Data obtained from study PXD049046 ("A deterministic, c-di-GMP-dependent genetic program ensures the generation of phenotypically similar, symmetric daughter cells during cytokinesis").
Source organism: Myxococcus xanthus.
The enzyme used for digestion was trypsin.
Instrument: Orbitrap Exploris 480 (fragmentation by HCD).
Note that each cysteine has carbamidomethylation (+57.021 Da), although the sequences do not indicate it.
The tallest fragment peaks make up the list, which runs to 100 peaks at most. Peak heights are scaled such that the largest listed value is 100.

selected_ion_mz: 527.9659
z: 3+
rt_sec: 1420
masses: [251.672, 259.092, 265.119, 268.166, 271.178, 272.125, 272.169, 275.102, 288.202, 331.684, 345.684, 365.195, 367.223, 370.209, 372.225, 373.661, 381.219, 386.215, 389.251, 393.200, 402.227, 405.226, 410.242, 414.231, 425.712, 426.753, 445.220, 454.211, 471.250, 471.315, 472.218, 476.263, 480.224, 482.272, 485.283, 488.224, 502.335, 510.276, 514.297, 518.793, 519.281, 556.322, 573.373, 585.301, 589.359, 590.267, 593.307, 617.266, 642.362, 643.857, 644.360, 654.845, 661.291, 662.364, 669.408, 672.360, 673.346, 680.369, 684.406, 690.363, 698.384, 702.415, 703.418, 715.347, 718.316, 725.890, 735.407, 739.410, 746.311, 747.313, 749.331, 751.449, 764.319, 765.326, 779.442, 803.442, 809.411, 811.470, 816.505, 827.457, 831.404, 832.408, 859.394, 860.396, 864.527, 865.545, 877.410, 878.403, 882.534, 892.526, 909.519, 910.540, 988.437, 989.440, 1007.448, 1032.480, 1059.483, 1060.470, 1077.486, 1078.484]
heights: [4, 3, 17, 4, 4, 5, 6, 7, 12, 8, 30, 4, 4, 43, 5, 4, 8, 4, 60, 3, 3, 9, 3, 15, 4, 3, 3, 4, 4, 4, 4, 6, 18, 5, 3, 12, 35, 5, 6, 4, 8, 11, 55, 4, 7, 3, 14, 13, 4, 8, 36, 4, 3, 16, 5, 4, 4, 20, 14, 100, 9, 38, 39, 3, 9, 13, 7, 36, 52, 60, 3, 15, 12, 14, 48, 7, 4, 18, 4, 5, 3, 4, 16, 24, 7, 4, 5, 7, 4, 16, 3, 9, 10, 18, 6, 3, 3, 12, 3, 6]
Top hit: VRPEPTVLPLSSMR
Confidence: 85%
Chemical formula: C69H120N20O20S
Monoisotopic mass: 1580.8708 Da
Share of listed intensity explained: 25%
Cleavages seen: 6 of 13
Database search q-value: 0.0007
Protein: Acetyltransferase component of pyruvate dehydrogenase complex (pdhC, Q1D8Y6)
Protein's organism: Myxococcus xanthus
Measured neutral mass: 1580.876 Da
Peak assignments:
* 331.68 = b6-H2O^2
* 345.68 = y6^2
* 381.22 = b7-H2O^2
* 402.23 = y7^2
* 480.22 = y4
* 482.27 = b4
* 593.31 = y5
* 662.36 = b6-H2O
* 680.37 = b6
* 690.36 = y6
* 751.45 = a7
* 779.44 = b7
* 803.44 = y7
* 864.53 = a8
* 892.53 = b8